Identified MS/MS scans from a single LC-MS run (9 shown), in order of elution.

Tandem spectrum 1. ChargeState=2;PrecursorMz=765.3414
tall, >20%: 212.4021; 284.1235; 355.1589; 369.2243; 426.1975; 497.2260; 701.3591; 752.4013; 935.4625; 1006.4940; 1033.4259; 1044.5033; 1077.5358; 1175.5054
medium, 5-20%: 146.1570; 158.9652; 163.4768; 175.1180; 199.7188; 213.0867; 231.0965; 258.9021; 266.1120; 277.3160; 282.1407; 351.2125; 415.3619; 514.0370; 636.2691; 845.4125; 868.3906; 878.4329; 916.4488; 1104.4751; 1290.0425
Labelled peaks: 935.4625 [y10-H3PO4], 369.2243 [y3], 752.4013 [y7], 426.1975 [b5], 284.1235 [b3], 355.1589 [b4], 1006.4940 [y11-H3PO4], 1077.5358 [y12-H3PO4], 1033.4259 [y10], 497.2260 [b6], 1175.5054 [y12], 213.0867 [b2], 266.1120 [b3-H2O], 1104.4751 [y11], 878.4329 [y9-H3PO4], 351.2125 [y3-H2O], 175.1180 [y1]
Sequences that fit: {"DPAAAAGGS(ph)PASQPPR": "98%"}

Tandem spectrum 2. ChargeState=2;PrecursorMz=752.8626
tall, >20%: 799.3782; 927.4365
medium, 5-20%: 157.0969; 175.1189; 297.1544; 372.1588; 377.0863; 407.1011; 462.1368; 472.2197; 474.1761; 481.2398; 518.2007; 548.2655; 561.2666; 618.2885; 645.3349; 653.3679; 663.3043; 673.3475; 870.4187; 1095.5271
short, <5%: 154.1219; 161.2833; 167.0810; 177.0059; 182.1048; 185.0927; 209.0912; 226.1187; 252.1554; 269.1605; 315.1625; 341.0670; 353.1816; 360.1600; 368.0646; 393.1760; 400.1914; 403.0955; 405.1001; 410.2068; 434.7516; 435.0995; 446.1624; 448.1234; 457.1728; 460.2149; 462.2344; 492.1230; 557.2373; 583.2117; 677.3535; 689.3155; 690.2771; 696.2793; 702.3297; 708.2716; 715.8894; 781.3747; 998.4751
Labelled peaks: 799.3782 [y11], 927.4365 [y13], 481.2398 [internal-PSPAGA], 548.2655 [y15²⁺], 297.1544 [internal-PAGA], 870.4187 [y12], 175.1189 [y1], 1095.5271 [y15], 561.2666 [b6-NH3], 157.0969 [internal-PS-CO], 618.2885 [b7-NH3], 209.0912 [b2-NH3], 393.1760 [b4-NH3], 998.4751 [y14], 185.0927 [internal-PS], 353.1816 [internal-PSPA], 410.2068 [b4], 689.3155 [b8-NH3], 702.3297 [y10], 400.1914 [y11²⁺], 226.1187 [b2], 167.0810 [internal-PS-H2O]
Sequences that fit: {"QPPSPAGAPGGAGGGGGGR": "90%"}

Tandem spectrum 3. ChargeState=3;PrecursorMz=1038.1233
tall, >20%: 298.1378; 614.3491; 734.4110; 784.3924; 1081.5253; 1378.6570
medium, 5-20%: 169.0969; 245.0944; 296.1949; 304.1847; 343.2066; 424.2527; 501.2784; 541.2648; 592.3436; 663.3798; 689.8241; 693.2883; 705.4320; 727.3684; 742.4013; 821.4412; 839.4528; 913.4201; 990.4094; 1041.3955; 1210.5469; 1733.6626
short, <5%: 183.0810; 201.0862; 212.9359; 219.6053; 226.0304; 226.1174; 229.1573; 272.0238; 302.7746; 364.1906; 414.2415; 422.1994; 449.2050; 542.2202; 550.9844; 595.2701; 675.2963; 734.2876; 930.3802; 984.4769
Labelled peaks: 1081.5253 [y11], 1378.6570 [y14], 784.3924 [y8], 298.1378 [internal-PAE], 689.8241 [y14²⁺], 541.2648 [y11²⁺], 169.0969 [internal-PA], 1210.5469 [y12], 245.0944 [internal-PM(ox)], 1733.6626 [b17], 343.2066 [y3], 727.3684 [y7], 913.4201 [y9], 693.2883 [b6], 501.2784 [y5], 990.4094 [b9], 595.2701 [internal-PAEPAE], 984.4769 [y10], 449.2050 [b4], 414.2415 [y4], 364.1906 [y7²⁺], 226.1174 [internal-QP], 201.0862 [internal-EA]
Sequences that fit: {"FEATPM(ox)PAEGAEGEDGQPAEPAEGPESAPAR at M+1": "90%"}

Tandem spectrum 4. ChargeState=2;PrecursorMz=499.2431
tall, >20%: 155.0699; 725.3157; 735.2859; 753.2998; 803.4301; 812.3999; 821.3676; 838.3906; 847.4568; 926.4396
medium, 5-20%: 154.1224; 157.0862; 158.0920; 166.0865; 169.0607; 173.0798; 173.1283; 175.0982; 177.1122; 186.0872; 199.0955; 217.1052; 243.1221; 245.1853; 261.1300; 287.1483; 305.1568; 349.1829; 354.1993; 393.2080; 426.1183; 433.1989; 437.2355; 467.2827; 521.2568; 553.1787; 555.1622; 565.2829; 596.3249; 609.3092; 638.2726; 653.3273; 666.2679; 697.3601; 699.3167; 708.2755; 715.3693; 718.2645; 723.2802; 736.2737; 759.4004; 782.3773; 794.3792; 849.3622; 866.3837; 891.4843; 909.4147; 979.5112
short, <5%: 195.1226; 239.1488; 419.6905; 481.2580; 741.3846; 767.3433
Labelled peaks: 812.3999 [y7], 838.3906 [a8], 753.2998 [b7], 735.2859 [b7-H2O], 926.4396 [y8], 169.0607 [b2-NH3], 186.0872 [b2], 866.3837 [b8], 736.2737 [b7-NH3], 553.1787 [b5], 909.4147 [y8-NH3], 245.1853 [y2], 666.2679 [b6], 158.0920 [a2], 849.3622 [b8-NH3], 638.2726 [a6]
Sequences that fit: {"ANSEELSLI with a sodium ion in place of a proton (+21.982 Da) (unlocalised)": "90%"}

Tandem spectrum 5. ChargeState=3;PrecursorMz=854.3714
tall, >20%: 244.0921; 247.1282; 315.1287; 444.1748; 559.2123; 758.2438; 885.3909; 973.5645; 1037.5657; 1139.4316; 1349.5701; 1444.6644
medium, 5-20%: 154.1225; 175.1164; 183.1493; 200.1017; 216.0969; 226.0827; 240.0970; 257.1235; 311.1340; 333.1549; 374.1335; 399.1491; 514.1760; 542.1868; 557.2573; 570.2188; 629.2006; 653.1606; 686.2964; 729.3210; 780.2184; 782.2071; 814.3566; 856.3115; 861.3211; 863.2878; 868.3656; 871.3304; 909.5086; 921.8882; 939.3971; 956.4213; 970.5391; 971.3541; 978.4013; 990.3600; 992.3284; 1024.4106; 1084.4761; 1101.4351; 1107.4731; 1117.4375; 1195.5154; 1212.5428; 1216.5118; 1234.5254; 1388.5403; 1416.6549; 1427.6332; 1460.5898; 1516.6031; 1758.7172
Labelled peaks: 1139.4316 [y10], 1349.5701 [y12], 244.0921 [b2], 247.1282 [y2], 444.1748 [b4], 315.1287 [b3], 885.3909 [b8], 629.2006 [internal-PADDDD], 1212.5428 [b11], 557.2573 [b5], 216.0969 [a2], 814.3566 [b7], 956.4213 [b9], 686.2964 [b6], 226.0827 [b2-H2O], 856.3115 [y7], 868.3656 [b8-NH3], 939.3971 [b9-NH3], 257.1235 [internal-QQ], 514.1760 [internal-PADDD], 200.1017 [internal-QA], 399.1491 [internal-PADD], 1460.5898 [y13-NH3], 1084.4761 [b10], 1195.5154 [b11-NH3]
Sequences that fit: {"NEAELEQAAQQPLPADDDDELLD with a sodium ion in place of a proton (+21.982 Da); the site is not settled": "90%"}

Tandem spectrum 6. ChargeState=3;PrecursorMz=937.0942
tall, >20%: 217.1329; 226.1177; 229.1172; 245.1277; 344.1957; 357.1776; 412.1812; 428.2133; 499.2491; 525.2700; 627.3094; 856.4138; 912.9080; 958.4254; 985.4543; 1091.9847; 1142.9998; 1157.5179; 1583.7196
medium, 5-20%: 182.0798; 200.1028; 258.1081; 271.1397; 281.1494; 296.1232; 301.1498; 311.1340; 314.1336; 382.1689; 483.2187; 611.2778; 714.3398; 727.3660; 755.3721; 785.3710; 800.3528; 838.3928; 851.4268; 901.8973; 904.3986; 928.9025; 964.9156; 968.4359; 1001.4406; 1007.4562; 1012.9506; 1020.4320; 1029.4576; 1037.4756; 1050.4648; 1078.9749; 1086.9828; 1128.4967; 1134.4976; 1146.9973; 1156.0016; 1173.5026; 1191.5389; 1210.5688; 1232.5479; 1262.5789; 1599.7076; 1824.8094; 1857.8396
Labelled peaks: 525.2700 [y4], 344.1957 [internal-PFV], 985.4543 [b10], 357.1776 [b3], 499.2491 [b5], 428.2133 [b4], 627.3094 [b6], 229.1172 [b2], 856.4138 [b9], 281.1494 [y2], 1599.7076 [y15], 968.4359 [b10-NH3], 200.1028 [internal-GAA], 785.3710 [b8], 1210.5688 [b12], 296.1232 [internal-PDT-H2O], 182.0798 [y1], 271.1397 [internal-QAA], 314.1336 [internal-PDT], 1824.8094 [y17], 714.3398 [b7]
Sequences that fit: {"VEQAAQSAAEPQPDTLGAAPEGQPFVY with a calcium ion in place of two protons (+37.947 Da); the site is not settled": "90%"}

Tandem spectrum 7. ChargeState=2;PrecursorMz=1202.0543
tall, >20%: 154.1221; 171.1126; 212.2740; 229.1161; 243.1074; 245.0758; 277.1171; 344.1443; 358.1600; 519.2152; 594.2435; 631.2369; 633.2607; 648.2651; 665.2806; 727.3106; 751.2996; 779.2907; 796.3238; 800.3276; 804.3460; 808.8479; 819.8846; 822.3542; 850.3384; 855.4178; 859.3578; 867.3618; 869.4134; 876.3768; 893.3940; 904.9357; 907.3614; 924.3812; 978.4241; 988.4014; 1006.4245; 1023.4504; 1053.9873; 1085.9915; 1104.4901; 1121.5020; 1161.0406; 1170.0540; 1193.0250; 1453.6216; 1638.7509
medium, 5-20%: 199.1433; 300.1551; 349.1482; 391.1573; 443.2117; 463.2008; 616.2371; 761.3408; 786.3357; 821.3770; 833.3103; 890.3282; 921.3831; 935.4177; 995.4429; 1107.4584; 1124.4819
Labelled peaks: 1023.4504 [b9], 1006.4245 [b9-NH3], 796.3238 [b6], 850.3384 [b7-NH3], 344.1443 [internal-DEV], 867.3618 [b7], 779.2907 [b6-NH3], 519.2152 [b4], 924.3812 [b8], 358.1600 [internal-LDE], 907.3614 [b8-NH3], 633.2607 [b5], 277.1171 [b2], 1453.6216 [b13], 391.1573 [b3], 616.2371 [b5-NH3], 349.1482 [internal-NYA], 1124.4819 [b10], 443.2117 [internal-DEVV], 1107.4584 [b10-NH3], 300.1551 [internal-ALD]
Sequences that fit: {"FENQNYAGVTTNNYALDEVVAA": "90%"}

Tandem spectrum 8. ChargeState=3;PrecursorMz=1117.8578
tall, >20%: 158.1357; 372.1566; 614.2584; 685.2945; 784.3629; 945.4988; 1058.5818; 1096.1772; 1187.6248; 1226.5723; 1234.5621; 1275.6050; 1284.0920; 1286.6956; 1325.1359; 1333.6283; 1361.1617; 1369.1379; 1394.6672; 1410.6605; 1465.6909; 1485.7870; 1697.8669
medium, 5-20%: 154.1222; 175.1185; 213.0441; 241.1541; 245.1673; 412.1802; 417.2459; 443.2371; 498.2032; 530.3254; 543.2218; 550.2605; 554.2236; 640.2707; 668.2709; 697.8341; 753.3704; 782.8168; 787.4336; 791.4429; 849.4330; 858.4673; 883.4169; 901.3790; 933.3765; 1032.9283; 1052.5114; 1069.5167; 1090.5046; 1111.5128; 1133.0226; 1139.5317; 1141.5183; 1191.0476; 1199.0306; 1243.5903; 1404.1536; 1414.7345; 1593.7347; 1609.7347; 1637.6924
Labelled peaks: 1697.8669 [y15], 1187.6248 [y10], 1284.0920 [y24²⁺], 945.4988 [y8], 1234.5621 [y23²⁺], 1058.5818 [y9], 1485.7870 [y13], 1286.6956 [y11], 1333.6283 [y25²⁺], 1369.1379 [y26²⁺], 175.1185 [y1], 858.4673 [y7], 1414.7345 [y12], 849.4330 [y15²⁺], 1133.0226 [y21-NH3²⁺], 1141.5183 [y21²⁺], 1199.0306 [y22²⁺], 1637.6924 [b17-NH3], 417.2459 [y3], 787.4336 [y6], 412.1802 [internal-PDAQ], 1052.5114 [b11-H2O], 530.3254 [y4]
Sequences that fit: {"QLMGNAAVVADESTASAPDAQVELSAQEILER plus a calcium ion in place of two protons (+37.947 Da), site not determined": "90%"}

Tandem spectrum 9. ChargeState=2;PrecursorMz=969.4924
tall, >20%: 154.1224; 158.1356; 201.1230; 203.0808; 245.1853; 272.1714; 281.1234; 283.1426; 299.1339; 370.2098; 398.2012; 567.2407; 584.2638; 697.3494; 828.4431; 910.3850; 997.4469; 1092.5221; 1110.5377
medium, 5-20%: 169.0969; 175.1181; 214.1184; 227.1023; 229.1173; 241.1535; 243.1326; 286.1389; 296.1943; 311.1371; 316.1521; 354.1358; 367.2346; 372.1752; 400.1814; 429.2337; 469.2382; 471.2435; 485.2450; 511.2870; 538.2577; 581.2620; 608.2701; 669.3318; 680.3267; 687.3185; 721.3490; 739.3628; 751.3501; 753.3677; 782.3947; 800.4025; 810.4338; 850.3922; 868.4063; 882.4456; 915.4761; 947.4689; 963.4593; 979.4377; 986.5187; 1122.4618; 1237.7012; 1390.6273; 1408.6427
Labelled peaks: 584.2638 [internal-PSNVAD], 1110.5377 [b9], 299.1339 [internal-PSN], 398.2012 [internal-PSNV], 828.4431 [y8], 283.1426 [a2], 1092.5221 [b9-H2O], 997.4469 [b8], 281.1234 [internal-PSN-H2O], 245.1853 [y2], 469.2382 [internal-PSNVA], 739.3628 [b6], 721.3490 [b6-H2O], 850.3922 [b7-H2O], 979.4377 [b8-H2O], 608.2701 [b5-H2O], 286.1389 [internal-VAD], 311.1371 [b2], 372.1752 [internal-IEE], 429.2337 [internal-N(deam)TVI], 400.1814 [internal-NVAD], 868.4063 [b7], 810.4338 [y8-H2O], 471.2435 [internal-VIEE]
Sequences that fit: {"FYN(deam)TVIEELPSNVADLI": "85%"}

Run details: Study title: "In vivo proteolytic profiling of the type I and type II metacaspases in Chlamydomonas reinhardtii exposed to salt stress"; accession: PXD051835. Sampled organism(s): Chlamydomonas reinhardtii. The study maps in vivo protease substrates of the two metacaspases (type I and type II) of the green alga Chlamydomonas reinhardtii under standard conditions and salt stress. Wild type and each metacaspase mutant were differentially labelled at protein N-termini, mixed 1:1, and N-terminal peptides enriched, giving four mixed samples (two mutants by two conditions). Digested with trypsin. The experiment used Q Exactive HF as its mass spectrometer.